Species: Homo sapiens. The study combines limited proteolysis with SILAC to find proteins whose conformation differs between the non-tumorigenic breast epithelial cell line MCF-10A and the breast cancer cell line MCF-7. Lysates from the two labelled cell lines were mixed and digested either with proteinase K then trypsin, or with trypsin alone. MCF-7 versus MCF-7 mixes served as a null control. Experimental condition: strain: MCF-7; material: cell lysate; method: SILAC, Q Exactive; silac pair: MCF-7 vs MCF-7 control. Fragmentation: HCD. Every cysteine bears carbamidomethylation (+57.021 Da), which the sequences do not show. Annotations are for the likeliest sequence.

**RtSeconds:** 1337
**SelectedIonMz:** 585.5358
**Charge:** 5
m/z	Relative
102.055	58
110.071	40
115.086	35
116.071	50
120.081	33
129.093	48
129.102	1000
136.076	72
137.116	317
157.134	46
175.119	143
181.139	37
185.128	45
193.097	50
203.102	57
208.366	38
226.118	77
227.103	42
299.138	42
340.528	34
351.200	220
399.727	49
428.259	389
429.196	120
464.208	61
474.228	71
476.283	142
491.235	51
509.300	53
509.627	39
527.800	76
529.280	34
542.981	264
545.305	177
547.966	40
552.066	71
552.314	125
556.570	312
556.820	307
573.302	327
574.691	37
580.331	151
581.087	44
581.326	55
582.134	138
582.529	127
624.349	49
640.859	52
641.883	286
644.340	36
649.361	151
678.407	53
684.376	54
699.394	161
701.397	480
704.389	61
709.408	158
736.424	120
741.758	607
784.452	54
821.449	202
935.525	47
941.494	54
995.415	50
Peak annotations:
y1 175.12
internal-TT 203.10
internal-PQ 226.12
b6^2+ 351.20
b7^2+ 399.73
y11^3+ 428.26
b4 474.23
y4 476.28
y13^3+ 509.30
b14^3+ 509.63
b10^2+ 527.80
y14^3+ 542.98
a5 545.31
b15^3+ 547.97
b5 573.30
y15^3+ 581.33
precursor-NH3^5+ 582.13
b12-NH3^2+ 640.86
y11^2+ 641.88
b12^2+ 649.36
b6-NH3 684.38
y12^2+ 699.39
b6 701.40
y19^3+ 709.41
b20^3+ 741.76
y21^3+ 784.45
b15^2+ 821.45
y16^2+ 935.53
Top candidate: RDTTVKPGAKKDTKDSRPKLPQTLSR - very strong
PTMs: none
Chemical formula: C124H219N41O40
Calculated mass: 2922.6363 Da
Protein's organism: Homo sapiens
Neutral mass: 2922.643 Da